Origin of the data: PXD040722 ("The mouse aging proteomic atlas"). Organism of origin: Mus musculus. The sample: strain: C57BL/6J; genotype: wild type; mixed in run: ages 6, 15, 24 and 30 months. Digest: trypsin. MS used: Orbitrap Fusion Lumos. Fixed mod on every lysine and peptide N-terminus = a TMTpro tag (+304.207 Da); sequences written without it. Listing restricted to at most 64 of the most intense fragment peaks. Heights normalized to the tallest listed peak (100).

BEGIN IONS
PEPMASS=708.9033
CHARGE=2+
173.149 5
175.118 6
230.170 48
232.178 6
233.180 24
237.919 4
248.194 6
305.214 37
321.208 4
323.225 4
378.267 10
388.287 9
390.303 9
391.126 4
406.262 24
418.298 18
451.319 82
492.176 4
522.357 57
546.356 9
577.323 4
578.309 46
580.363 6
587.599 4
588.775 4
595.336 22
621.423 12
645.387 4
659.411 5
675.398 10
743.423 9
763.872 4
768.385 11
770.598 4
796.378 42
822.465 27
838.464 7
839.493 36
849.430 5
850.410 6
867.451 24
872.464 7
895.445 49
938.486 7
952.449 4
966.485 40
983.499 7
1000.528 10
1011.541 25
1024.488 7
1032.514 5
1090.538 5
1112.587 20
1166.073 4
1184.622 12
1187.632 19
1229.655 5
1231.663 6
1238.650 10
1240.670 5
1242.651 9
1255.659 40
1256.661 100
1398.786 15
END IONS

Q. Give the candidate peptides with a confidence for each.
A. TGDW(diox)VAK, probability 90%

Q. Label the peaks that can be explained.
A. 451.32: y1 | 522.36: y2 | 895.45: b5 | 578.31: b3 | 796.38: b4 | 966.49: b6 | 305.21: intact tag | 839.49: y4 | 822.47: y4-NH3 | 1011.54: y6 | 406.26: b1 | 867.45: a5 | 621.42: y3 | 768.39: a4 | 378.27: a1 | 938.49: a6 | 391.13: int(GDW(diox))

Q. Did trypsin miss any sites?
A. There are none.